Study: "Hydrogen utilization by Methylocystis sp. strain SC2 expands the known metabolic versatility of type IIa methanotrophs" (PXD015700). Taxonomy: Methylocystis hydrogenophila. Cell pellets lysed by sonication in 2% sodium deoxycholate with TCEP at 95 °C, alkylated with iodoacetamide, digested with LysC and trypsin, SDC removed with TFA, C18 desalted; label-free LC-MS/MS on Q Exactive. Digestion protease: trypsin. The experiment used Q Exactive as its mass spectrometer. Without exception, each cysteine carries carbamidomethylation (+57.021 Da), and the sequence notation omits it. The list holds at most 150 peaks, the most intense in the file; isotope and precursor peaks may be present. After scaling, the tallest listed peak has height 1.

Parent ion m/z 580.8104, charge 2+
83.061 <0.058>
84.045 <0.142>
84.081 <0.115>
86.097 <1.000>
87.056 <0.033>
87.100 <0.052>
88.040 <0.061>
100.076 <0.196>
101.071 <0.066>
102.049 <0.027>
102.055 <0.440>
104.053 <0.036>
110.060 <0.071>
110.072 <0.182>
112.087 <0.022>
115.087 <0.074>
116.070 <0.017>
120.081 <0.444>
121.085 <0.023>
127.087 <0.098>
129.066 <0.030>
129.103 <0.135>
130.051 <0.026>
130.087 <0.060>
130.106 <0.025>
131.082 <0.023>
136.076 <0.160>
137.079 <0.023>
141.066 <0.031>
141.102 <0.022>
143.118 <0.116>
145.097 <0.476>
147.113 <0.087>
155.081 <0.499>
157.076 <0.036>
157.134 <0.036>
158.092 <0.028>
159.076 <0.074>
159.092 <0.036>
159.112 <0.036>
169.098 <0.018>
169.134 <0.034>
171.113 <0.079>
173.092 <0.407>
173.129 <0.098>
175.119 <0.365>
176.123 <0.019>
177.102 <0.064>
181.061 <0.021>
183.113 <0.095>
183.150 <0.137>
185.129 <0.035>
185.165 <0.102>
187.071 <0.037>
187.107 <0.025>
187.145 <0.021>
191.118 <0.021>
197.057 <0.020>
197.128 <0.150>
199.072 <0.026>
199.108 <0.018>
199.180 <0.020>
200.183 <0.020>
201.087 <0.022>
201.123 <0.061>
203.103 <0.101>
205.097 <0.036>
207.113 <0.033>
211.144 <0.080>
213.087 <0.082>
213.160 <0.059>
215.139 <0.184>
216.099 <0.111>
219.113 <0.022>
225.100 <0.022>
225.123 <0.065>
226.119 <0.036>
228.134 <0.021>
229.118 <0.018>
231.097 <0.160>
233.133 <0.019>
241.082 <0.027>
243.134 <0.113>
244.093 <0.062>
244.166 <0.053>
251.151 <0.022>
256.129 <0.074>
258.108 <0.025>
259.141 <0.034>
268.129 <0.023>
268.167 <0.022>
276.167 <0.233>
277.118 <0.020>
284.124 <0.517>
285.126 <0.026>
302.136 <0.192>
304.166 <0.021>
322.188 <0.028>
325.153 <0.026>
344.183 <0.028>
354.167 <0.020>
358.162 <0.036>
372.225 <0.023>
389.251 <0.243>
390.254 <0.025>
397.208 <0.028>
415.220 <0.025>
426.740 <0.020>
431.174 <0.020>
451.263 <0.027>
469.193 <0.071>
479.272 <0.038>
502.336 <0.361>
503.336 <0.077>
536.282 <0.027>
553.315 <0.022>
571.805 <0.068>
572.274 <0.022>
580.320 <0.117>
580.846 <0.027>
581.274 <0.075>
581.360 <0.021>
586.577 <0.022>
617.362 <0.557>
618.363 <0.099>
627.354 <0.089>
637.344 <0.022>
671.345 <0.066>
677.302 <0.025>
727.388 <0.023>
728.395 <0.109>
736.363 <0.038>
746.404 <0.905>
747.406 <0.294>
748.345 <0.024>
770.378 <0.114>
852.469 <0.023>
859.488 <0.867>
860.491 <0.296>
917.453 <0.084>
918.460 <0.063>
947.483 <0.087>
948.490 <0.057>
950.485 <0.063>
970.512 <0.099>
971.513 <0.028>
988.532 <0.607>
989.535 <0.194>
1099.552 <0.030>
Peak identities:
| m/z | ion |
|---|---|
| 175.119 | y1 +R |
| 276.167 | y2 +T |
| 389.251 | y3 +L |
| 502.336 | y4 +L |
| 617.362 | y5 +D |
| 746.404 | y6 +E |
| 859.488 | y7 +L |
| 988.532 | y8 +E |
| 173.092 | b2 +AT |
| 302.136 | b3 +E |
| 415.220 | b4 +L |
| 158.092 | y1-NH3 |
| 259.141 | y2-NH3 |
| 372.225 | y3-NH3 |
| 728.395 | y6-H2O |
| 155.081 | b2-H2O |
| 284.124 | b3-H2O |
| 397.208 | b4-H2O |
| 145.097 | a2 |
| 571.805 | p-H2O^2 |
| 187.145 | internal LT-CO |
| 197.128 | internal LT-H2O |
| 201.123 | internal DL-CO |
| 203.103 | internal TE-CO |
| 213.087 | internal TE-H2O |
| 215.139 | internal LT |
| 225.123 | internal EL-H2O |
| 229.118 | internal DL |
| 231.097 | internal TE |
| 243.134 | internal EL |
| 344.183 | internal TEL |
| 358.162 | internal LED |
| 84.045 | imm. E-H2O |
| 86.097 | imm. L/I |
| 88.040 | imm. D |
| 102.055 | imm. E |
| 112.087 | imm. R-NH3 |
| 87.100 | imm. L/I+i |
| 176.123 | y1+i |
| 285.126 | b3-H2O+i |
| 390.254 | y3+i |
| 503.336 | y4+i |
| 618.363 | y5+i |
| 747.406 | y6+i |
| 860.491 | y7+i |
| 989.535 | y8+i |
Top candidate: ATELEDLLTR
P(correct): 99%
Mods: none; Formula: C49H85N13O19; Calculated mass: 1159.6085 Da; Share of listed intensity explained: 65%